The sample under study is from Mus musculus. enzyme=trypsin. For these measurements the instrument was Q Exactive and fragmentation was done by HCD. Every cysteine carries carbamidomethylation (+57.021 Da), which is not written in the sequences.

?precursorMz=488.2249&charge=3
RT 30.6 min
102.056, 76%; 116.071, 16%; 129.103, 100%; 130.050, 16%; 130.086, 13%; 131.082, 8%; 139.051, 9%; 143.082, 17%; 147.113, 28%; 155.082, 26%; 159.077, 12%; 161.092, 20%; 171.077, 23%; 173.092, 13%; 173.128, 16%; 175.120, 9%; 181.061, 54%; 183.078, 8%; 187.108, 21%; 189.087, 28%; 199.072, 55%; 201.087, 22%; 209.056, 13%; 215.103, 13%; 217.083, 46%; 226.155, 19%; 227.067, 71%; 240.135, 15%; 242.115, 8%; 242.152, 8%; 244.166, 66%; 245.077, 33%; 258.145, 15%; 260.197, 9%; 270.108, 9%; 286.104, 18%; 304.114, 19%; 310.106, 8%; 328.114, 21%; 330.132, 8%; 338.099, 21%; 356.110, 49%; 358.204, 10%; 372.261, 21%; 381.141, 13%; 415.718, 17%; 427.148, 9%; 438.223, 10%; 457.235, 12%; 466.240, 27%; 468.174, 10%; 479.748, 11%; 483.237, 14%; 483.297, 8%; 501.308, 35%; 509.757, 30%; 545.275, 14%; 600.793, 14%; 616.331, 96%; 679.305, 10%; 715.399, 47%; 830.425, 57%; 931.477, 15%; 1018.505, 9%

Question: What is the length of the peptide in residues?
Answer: 13 amino acid residues.

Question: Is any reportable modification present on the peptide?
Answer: Modifications to report: none.

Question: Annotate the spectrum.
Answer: 147.113: y1 +K, 244.166: y2 +P, 372.261: y3 +K, 501.308: y4 +E, 616.331: y5 +D, 715.399: y6 +V, 358.204: y6^2+, 830.425: y7 +D, 415.718: y7^2+, 931.477: y8 +T, 466.240: y8^2+, 1018.505: y9 +S, 509.757: y9^2+, 545.275: y10^2+ +A, 245.077: b2 +ED, 129.103: y1-H2O, 130.086: y1-NH3, 226.155: y2-H2O, 483.297: y4-H2O, 242.152: y4-H2O^2+, 457.235: y8-H2O^2+, 600.793: y11-H2O^2+, 227.067: b2-H2O, 356.110: b3-H2O, 427.148: b4-H2O, 102.056: a1, 217.083: a2, 131.082: internal-AS-CO, 159.077: internal-AS, 161.092: internal-ST-CO, 171.077: internal-ST-H2O, 173.092: internal-EA-CO, 183.078: internal-EA-H2O, 187.108: internal-DV-CO, 189.087: internal-ST, 201.087: internal-EA, 215.103: internal-DV, 240.135: internal-EK-H2O, 258.145: internal-EK, 286.104: internal-STD-H2O, 304.114: internal-STD, 330.132: internal-DVD

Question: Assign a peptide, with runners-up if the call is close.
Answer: EDEASTDVDEKPK
Chance of being right: 0.99

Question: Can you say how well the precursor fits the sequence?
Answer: The theoretical value, m/z 488.2230, yields a relative error of +3.9 ppm.